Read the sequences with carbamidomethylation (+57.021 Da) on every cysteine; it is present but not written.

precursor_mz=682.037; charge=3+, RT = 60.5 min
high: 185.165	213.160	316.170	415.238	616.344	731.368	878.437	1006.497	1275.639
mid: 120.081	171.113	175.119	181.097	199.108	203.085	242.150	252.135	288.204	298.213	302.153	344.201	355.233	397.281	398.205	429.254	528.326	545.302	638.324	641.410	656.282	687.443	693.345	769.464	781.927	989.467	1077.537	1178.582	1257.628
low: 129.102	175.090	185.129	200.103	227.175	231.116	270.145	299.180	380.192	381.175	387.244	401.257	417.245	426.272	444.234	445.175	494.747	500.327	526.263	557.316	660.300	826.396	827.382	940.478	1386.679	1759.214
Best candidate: IVMALLQPTAQFDAQELR (99%)
Modified residues: none
Chemical formula: C91H150N24O27S
Intensity explained: 90%
Organism: Homo sapiens
Neutral mass: 2043.089 Da
Stretches of unproven order: I1-V2
Identified fragments: 120.081: Imm-F; 171.113: int(PT-28); 175.090: int(MA-28); 175.119: y1; 181.097: int(PT-18); 185.129: int(AL); 185.165: a2; 199.108: int(PT); 200.103: int(AQ); 203.085: int(MA); 213.160: b2; 227.175: int(LL); 231.116: int(VM); 242.150: int(LQ); 252.135: int(PTA-18); 270.145: int(PTA); 288.204: y2; 298.213: int(ALL); 302.153: int(VMA); 316.170: int(MAL); 344.201: b3; 355.233: int(LLQ); 387.244: a4; 398.205: int(QPTA); 415.238: b4; 417.245: y3; 426.272: int(ALLQ); 429.254: int(MALL); 494.747: y8-18^2; 500.327: a5; 528.326: b5; 545.302: y4; 616.344: y5; 638.324: y11^2; 641.410: b6; 660.300: int(PTAQFD); 693.345: y12-18^2; 731.368: y6; 769.464: b7; 878.437: y7; 989.467: y8-17; 1006.497: y8; 1077.537: y9; 1178.582: y10; 1257.628: y11-18; 1275.639: y11; 1386.679: y12-17

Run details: Sample species: Homo sapiens. The proteins were cleaved with trypsin. Fragmented using HCD.